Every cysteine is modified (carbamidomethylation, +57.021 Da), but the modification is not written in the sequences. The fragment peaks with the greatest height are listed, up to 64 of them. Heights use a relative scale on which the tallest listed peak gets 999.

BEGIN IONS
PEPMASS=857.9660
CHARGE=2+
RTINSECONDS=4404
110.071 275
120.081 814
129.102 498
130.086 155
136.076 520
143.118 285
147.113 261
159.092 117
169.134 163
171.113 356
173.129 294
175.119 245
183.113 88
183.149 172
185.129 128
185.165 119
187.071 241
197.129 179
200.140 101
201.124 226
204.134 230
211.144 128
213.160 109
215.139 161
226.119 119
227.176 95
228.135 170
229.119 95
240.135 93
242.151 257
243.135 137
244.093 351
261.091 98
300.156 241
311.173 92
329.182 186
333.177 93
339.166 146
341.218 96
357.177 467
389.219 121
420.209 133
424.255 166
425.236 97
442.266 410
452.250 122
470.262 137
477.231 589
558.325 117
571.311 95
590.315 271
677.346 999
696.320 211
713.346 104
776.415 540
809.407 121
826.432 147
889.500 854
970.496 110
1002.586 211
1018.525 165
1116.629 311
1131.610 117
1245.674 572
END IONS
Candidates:
- LGEGIENILVSIGSEGK (0.99)
Modified residues: none; Elemental formula: C74H127N19O27; Error: +1.5 ppm; Backbone bonds with an ion: 15 of 16; Measured neutral mass: 1713.917 Da
Fragment annotation: 147.113 = y1, 204.134 = y2, 333.177 = y3, 420.209 = y4, 477.231 = y5, 590.315 = y6, 677.346 = y7, 776.415 = y8, 889.500 = y9, 1002.586 = y10, 1116.629 = y11, 1245.674 = y12, 171.113 = b2, 300.156 = b3, 357.177 = b4, 470.262 = b5, 713.346 = b7, 826.432 = b8, 129.102 = y1-18, 130.086 = y1-17, 339.166 = b4-18, 452.250 = b5-18, 696.320 = b7-17, 809.407 = b8-17, 143.118 = a2, 329.182 = a4, 442.266 = a5, 173.129 = int SI-28, 183.113 = int SI-18, 185.165 = int LV-28, 187.071 = int GE, 200.140 = int NI-28, 201.124 = int SI, 213.160 = int LV, 215.139 = int IE-28, 227.176 = int IL, 228.135 = int NI, 243.135 = int IE, 244.093 = int EN, 341.218 = int NIL

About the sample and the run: Digestion: trypsin. Fragmentation: HCD; instrument: Orbitrap Exploris 480.